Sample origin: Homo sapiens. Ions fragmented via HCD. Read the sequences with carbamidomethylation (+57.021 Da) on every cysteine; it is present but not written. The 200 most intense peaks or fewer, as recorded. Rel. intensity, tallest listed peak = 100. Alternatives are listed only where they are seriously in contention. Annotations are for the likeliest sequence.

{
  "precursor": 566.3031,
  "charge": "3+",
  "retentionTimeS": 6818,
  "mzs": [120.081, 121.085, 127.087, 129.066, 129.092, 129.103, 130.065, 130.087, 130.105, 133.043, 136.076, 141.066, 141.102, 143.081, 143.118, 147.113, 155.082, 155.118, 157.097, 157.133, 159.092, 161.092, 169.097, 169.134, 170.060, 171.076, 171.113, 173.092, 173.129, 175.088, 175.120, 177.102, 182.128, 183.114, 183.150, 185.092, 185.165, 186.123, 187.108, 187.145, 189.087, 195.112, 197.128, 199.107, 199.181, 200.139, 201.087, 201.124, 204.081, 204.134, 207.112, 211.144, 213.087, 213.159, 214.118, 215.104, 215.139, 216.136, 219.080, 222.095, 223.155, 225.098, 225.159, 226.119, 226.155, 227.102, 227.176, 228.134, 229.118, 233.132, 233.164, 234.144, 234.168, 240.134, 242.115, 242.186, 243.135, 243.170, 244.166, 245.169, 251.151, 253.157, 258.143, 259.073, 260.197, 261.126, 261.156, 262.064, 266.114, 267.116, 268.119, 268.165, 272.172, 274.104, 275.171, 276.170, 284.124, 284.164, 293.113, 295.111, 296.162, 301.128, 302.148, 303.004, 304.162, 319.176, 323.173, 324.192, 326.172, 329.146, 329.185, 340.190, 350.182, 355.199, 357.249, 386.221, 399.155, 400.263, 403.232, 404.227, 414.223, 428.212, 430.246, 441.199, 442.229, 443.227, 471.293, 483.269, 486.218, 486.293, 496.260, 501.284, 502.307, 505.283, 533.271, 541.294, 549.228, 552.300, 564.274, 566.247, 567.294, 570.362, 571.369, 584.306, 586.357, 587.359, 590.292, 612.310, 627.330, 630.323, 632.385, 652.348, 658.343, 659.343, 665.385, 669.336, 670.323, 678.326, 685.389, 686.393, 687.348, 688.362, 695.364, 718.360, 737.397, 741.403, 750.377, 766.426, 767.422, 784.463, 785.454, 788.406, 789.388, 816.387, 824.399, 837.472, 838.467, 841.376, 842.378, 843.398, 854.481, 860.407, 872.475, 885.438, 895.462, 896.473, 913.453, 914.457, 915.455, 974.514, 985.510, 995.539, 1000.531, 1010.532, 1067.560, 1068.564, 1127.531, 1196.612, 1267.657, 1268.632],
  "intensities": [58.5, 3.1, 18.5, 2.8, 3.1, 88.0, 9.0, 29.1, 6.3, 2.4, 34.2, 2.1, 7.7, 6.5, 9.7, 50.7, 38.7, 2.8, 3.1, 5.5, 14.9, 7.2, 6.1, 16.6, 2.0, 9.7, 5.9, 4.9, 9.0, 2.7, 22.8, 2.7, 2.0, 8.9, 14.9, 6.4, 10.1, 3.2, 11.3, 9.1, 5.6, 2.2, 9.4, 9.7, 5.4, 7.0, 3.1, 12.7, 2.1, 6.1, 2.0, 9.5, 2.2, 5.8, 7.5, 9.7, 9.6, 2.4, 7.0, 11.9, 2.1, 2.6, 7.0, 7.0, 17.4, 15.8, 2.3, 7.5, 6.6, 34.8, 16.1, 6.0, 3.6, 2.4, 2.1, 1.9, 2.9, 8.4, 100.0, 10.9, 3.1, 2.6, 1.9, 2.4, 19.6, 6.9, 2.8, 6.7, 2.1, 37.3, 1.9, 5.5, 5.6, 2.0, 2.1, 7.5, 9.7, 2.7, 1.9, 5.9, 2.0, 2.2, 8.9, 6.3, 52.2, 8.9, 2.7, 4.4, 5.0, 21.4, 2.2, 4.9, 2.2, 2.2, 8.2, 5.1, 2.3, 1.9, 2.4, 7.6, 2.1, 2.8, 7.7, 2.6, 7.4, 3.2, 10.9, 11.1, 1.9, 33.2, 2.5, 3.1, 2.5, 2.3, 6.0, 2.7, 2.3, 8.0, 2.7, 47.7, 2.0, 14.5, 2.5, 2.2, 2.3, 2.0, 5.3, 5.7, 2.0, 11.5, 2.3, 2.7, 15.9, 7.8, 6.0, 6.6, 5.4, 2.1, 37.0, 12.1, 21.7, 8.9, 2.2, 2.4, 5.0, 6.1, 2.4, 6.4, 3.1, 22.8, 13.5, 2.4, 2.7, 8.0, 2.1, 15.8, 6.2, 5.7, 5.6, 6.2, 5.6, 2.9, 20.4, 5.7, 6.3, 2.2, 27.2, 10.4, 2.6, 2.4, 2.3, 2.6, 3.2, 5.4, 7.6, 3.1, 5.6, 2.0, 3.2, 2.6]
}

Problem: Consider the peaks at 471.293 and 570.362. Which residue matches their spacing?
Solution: The gap comes to 99.069. The residue that fits is valine (V), residue mass 99.068.

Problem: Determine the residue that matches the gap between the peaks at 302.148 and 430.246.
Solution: gap=128.098; residue=lysine (K); residue mass=128.095

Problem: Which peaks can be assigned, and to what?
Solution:
m/z 147.113: y1 +K
m/z 244.166: y2 +P
m/z 357.249: y3 +L
m/z 471.293: y4 +N
m/z 570.362: y5 +V
m/z 685.389: y6 +D
m/z 784.463: y7 +V
m/z 1067.560: y10 +GPE
m/z 1196.612: y11 +E
m/z 1267.657: y12 +A
m/z 155.082: b2 +PG
m/z 302.148: b3 +F
m/z 430.246: b4 +K
m/z 501.284: b5 +A
m/z 630.323: b6 +E
m/z 687.348: b7 +G
m/z 913.453: b9 +PE
m/z 1127.531: b11 +VD
m/z 564.274: b11^2+
m/z 129.103: y1-H2O
m/z 130.087: y1-NH3
m/z 226.155: y2-H2O
m/z 590.292: y11-NH3^2+
m/z 207.112: b4-NH3^2+
m/z 483.269: b5-H2O
m/z 612.310: b6-H2O
m/z 669.336: b7-H2O
m/z 670.323: b7-NH3
m/z 718.360: b14-H2O^2+
m/z 127.087: a2
m/z 266.114: internal EGP-H2O
m/z 284.124: internal EGP
m/z 326.172: internal PEV
m/z 329.146: internal DVN
m/z 329.185: internal KAE
m/z 404.227: internal GFKA
m/z 428.212: internal VDVN
m/z 441.199: internal PEVD
m/z 442.229: internal DVNL
m/z 120.081: immonium F
m/z 121.085: immonium F isotope
m/z 130.105: y1-H2O isotope
m/z 245.169: y2 isotope
m/z 443.227: internal DVNL isotope
m/z 571.369: y5 isotope
m/z 686.393: y6 isotope
m/z 914.457: b9 isotope
m/z 915.455: b9 2nd isotope
m/z 1068.564: y10 isotope

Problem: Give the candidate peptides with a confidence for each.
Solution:
1) PGFKAEGPEVDVNLPK (prob. 0.99)